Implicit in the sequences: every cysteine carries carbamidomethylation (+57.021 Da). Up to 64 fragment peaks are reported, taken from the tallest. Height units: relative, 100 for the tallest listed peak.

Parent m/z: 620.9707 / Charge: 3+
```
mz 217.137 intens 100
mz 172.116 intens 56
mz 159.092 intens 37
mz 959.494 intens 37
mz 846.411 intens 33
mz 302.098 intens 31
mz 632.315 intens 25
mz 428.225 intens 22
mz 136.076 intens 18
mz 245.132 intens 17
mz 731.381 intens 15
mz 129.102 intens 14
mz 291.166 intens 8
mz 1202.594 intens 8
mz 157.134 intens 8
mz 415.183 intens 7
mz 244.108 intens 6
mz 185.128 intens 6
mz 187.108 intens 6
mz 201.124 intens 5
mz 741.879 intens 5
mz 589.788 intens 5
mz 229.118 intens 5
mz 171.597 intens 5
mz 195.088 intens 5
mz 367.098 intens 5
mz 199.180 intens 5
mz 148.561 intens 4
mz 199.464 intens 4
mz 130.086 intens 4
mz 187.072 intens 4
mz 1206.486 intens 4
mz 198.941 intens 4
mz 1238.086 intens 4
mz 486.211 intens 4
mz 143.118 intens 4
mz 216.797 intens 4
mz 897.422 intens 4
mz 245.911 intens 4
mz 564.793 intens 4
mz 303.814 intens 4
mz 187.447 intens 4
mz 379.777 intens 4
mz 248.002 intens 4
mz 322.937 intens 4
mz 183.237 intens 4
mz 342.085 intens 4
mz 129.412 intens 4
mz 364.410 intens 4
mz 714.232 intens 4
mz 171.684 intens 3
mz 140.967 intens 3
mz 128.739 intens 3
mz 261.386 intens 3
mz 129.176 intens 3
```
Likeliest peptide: MLADDLGWIDVGFHGSK
Est. probability: 0.99
Next best: nothing close
Mods: none
Molecular formula: C84H125N21O25S
Error: +1.4 ppm
Bond coverage: 8 of 16
Precursor neutral mass: 1859.890 Da
Peptide ends: one end was not made by the enzyme
Residues the ladder does not order: M1-L2, A3-L6, G7-W8, G12-F13, G15-K17
Peaks accounted for:
| m/z | ion |
|---|---|
| 291.166 | y3 |
| 428.225 | y4 |
| 632.315 | y6 |
| 731.381 | y7 |
| 846.411 | y8 |
| 959.494 | y9 |
| 1202.594 | y11 |
| 245.132 | b2 |
| 129.102 | y1-18 |
| 130.086 | y1-17 |
| 217.137 | a2 |
| 157.134 | int LA-28 |
| 185.128 | int LA |
| 187.072 | int AD |
| 195.088 | int HG |
| 201.124 | int DL-28 |
| 229.118 | int DL |
| 244.108 | int GW |
| 302.098 | int ADD |
| 415.183 | int LADD |
| 159.092 | W immonium |

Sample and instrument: Digested with trypsin. Measurements were performed with Q Exactive as the instrument.